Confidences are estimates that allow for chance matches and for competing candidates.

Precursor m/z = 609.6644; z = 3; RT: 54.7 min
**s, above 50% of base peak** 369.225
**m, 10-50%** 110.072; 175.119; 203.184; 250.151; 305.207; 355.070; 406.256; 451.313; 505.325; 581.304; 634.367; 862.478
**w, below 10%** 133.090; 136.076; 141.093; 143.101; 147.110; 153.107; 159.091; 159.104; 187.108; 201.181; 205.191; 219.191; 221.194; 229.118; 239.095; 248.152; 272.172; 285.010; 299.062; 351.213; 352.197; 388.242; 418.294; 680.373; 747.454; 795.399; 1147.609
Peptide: (+304.21)-TVELDVADVPDPPR [99%]
Modifications: an iTRAQ 8-plex tag on the N-terminus; Formula: C73[13C]7H131N20[15N]O27; Explained intensity: 55%; Cleavages seen: 11 of 13; Stretches of unproven order: V6-A7, P10-D11
Marked peaks: 175.119 is y1, 272.172 is y2, 369.225 is y3, 581.304 is y5, 680.373 is y6, 795.399 is y7, 406.256 is b1, 505.325 is b2, 634.367 is b3, 747.454 is b4, 862.478 is b5, 1147.609 is b8, 351.213 is y3-H2O, 352.197 is y3-NH3, 229.118 is int(VE)

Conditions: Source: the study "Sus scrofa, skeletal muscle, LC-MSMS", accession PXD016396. The sample derives from Sus scrofa domesticus. Sample conditions: run type: fraction series; strain: Duroc x Landrace x Large White crossbred; material: longissimus dorsi skeletal muscle; multiplexed diets: control (1.31% lysine), lysine deficiency (0.83% lysine), lysine rescue, pooled reference; fraction: 8. Protease: trypsin. Measured on Orbitrap Fusion (HCD).